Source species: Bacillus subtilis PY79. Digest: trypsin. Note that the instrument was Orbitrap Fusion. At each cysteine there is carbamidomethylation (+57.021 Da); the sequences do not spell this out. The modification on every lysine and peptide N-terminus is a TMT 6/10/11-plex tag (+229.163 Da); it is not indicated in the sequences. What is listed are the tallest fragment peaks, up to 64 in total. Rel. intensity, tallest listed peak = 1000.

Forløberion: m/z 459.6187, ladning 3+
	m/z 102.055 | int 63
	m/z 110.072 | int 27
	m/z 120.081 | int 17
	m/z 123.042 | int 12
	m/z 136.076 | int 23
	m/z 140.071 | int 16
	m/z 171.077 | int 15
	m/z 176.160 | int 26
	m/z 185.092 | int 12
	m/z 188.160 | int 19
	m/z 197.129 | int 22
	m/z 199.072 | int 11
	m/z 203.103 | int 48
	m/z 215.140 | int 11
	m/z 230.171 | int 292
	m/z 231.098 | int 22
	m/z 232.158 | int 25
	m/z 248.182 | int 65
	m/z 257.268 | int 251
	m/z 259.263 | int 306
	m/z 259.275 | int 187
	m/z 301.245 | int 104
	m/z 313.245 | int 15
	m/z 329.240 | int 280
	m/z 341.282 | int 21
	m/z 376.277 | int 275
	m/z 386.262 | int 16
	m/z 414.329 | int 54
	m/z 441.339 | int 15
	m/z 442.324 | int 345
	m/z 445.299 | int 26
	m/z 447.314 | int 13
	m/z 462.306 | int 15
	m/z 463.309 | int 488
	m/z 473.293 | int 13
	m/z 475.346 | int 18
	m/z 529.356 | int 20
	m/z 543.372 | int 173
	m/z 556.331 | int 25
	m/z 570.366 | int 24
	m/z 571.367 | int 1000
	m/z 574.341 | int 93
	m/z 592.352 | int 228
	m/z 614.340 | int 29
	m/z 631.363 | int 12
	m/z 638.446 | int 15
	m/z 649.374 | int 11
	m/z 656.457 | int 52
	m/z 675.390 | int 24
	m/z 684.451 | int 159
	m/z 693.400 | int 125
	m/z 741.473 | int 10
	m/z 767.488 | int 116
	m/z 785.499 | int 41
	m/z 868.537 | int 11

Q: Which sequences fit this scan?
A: VIEITESK, probability 99%

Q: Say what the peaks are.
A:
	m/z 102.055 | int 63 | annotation imm(E)
	m/z 110.072 | int 27 | annotation ?
	m/z 120.081 | int 17 | annotation ?
	m/z 123.042 | int 12 | annotation ?
	m/z 136.076 | int 23 | annotation ?
	m/z 140.071 | int 16 | annotation ?
	m/z 171.077 | int 15 | annotation ?
	m/z 176.160 | int 26 | annotation ?
	m/z 185.092 | int 12 | annotation ?
	m/z 188.160 | int 19 | annotation ?
	m/z 197.129 | int 22 | annotation int(IT-H2O)
	m/z 199.072 | int 11 | annotation ?
	m/z 203.103 | int 48 | annotation int(TE-CO)
	m/z 215.140 | int 11 | annotation int(IT)
	m/z 230.171 | int 292 | annotation tag ion
	m/z 231.098 | int 22 | annotation int(TE)
	m/z 232.158 | int 25 | annotation y2++
	m/z 248.182 | int 65 | annotation ?
	m/z 257.268 | int 251 | annotation ?
	m/z 259.263 | int 306 | annotation ?
	m/z 259.275 | int 187 | annotation ?
	m/z 301.245 | int 104 | annotation a1
	m/z 313.245 | int 15 | annotation ?
	m/z 329.240 | int 280 | annotation b1
	m/z 341.282 | int 21 | annotation ?
	m/z 376.277 | int 275 | annotation y1
	m/z 386.262 | int 16 | annotation ?
	m/z 414.329 | int 54 | annotation a2
	m/z 441.339 | int 15 | annotation ?
	m/z 442.324 | int 345 | annotation b2
	m/z 445.299 | int 26 | annotation y2-H2O
	m/z 447.314 | int 13 | annotation ?
	m/z 462.306 | int 15 | annotation ?
	m/z 463.309 | int 488 | annotation y2
	m/z 473.293 | int 13 | annotation ?
	m/z 475.346 | int 18 | annotation ?
	m/z 529.356 | int 20 | annotation ?
	m/z 543.372 | int 173 | annotation a3
	m/z 556.331 | int 25 | annotation ?
	m/z 570.366 | int 24 | annotation ?
	m/z 571.367 | int 1000 | annotation b3
	m/z 574.341 | int 93 | annotation y3-H2O
	m/z 592.352 | int 228 | annotation y3
	m/z 614.340 | int 29 | annotation ?
	m/z 631.363 | int 12 | annotation ?
	m/z 638.446 | int 15 | annotation ?
	m/z 649.374 | int 11 | annotation ?
	m/z 656.457 | int 52 | annotation a4
	m/z 675.390 | int 24 | annotation y4-H2O
	m/z 684.451 | int 159 | annotation b4
	m/z 693.400 | int 125 | annotation y4
	m/z 741.473 | int 10 | annotation ?
	m/z 767.488 | int 116 | annotation b5-H2O
	m/z 785.499 | int 41 | annotation b5
	m/z 868.537 | int 11 | annotation ?

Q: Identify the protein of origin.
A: 1-pyrroline-5-carboxylate dehydrogenase 2 (putC, P94391), residues 340 to 347.

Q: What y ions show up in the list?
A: y1, y2, y3 and y4.

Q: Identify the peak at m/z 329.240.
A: Assignment for m/z 329.240: b1, i.e. the first residue (V), charge 1+.

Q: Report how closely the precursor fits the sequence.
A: Theoretical m/z 459.6182; mass error +1.0 ppm.